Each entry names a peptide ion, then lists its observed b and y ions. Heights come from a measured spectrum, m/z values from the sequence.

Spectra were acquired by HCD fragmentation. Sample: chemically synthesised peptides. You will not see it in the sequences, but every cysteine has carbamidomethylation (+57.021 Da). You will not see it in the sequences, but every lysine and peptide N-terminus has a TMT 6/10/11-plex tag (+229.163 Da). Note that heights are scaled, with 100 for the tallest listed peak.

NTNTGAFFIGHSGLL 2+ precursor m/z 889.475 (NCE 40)
132.1019:2.00% (y1+)
245.1860:2.00% (y2+)
302.2074:2.00% (y3+)
344.2131:23.00% (b1+)
445.2608:13.00% (b2+)
526.2984:4.00% (y5+)
559.3038:21.00% (b3+)
583.3198:4.00% (y6+)
660.3514:14.00% (b4+)
717.3729:40.99% (b5+)
788.4100:100.00% (b6+)
935.4784:83.98% (b7+)
1082.5469:40.99% (b8+)
1195.6309:11.00% (b9+)
1252.6523:17.00% (b10+)

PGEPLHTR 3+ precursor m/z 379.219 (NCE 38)
175.1190:49.00% (y1+)
207.1164:18.99% (y3++)
276.1666:26.00% (y2+)
312.1848:4.00% (y5++)
384.2444:62.99% (b2+)
413.2256:56.01% (y3+)
513.2870:100.00% (b3+)
526.3096:23.00% (y4+)
610.3398:7.00% (b4+)
623.3624:15.00% (y5+)
723.4238:2.00% (b5+)

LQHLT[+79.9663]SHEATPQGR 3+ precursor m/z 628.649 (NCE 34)
175.1190:5.00% (y1+)
304.6895:6.00% (b3++)
343.2543:1.00% (b1+)
361.2315:2.00% (b4++)
448.2227:6.00% (y8++)
457.2518:9.00% (y4+)
471.3128:7.00% (b2+)
558.2994:5.00% (y5+)
608.3718:10.00% (b3+)
629.3365:100.00% (y6+)
721.4558:3.00% (b4+)
758.3792:12.00% (y7+)
895.4380:3.00% (y8+)
982.4701:2.00% (y9+)

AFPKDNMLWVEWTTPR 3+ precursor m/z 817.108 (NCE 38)
175.1190:38.99% (y1+)
272.1717:38.99% (y2+)
301.2073:100.00% (b1+)
373.2194:11.00% (y3+)
448.2757:64.01% (b2+)
451.7968:10.00% (b4++)
474.2671:8.00% (y4+)
509.3103:68.02% (b5++)
566.3318:64.99% (b6++)
631.8520:58.01% (b7++)
660.3464:48.00% (y5+)
688.3940:66.02% (b8++)
781.4337:31.01% (b9++)
789.3890:26.00% (y6+)
830.9679:12.00% (b10++)
888.4574:25.00% (y7+)
895.4892:21.00% (b11++)
952.9982:4.00% (y13++)
1001.5245:18.99% (y14++)
1074.5367:33.01% (y8+)
1075.0587:6.00% (y15++)
1089.5765:4.00% (b14++)
1131.6562:5.00% (b6+)
1187.6207:18.01% (y9+)
1262.6968:8.00% (b7+)
1318.6613:7.00% (y10+)
1375.7808:7.00% (b8+)
1432.7042:27.00% (y11+)
1547.7311:10.00% (y12+)

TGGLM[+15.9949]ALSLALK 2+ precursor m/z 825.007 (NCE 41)
331.2179:31.01% (b1+)
376.2757:100.00% (y1+)
388.2393:16.00% (b2+)
445.2608:50.00% (b3+)
489.3598:56.01% (y2+)
558.3448:52.00% (b4+)
560.3969:54.00% (y3+)
673.4810:29.00% (y4+)
705.3802:11.00% (b5+)
760.5130:41.99% (y5+)
776.4174:11.00% (b6+)
873.5970:18.99% (y6+)
889.5015:6.00% (b7+)
944.6342:20.00% (y7+)
976.5335:7.00% (b8+)
1089.6176:2.00% (b9+)
1160.6547:3.00% (b10+)
1273.7388:2.00% (b11+)

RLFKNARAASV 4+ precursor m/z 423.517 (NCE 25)
118.0863:100.00% (y1+)
193.6393:57.13% (b1++)
205.1183:85.69% (y2+)
250.1813:19.04% (b2++)
335.2321:33.33% (b4+++)
373.2464:42.85% (b5+++)
396.9254:9.52% (b6+++)
448.9591:19.04% (b7+++)
496.3172:9.52% (b9+++)
503.2936:9.52% (y5+)
523.3194:23.80% (y8++)
525.3279:33.33% (b10+++)
596.8536:19.04% (y9++)
653.3956:23.80% (y10++)
688.3737:14.28% (y7+)